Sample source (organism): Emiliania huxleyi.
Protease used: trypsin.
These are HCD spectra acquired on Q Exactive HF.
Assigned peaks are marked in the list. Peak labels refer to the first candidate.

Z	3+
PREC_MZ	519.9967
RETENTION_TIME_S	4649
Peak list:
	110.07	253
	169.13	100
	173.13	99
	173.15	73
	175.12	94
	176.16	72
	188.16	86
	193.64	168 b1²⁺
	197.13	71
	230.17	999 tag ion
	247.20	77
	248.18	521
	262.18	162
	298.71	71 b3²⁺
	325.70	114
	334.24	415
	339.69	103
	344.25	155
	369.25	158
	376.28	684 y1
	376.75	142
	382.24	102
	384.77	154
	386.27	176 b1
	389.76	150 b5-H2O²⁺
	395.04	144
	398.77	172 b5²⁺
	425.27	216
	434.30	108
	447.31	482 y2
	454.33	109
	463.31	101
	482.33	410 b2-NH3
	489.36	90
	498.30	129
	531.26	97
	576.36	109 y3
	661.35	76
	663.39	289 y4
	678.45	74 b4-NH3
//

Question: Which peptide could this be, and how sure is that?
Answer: [TMT6plex]-RIPVTVSEAK[TMT6plex]
How sure: firm, 99%

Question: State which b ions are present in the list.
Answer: b1, b3 and b5.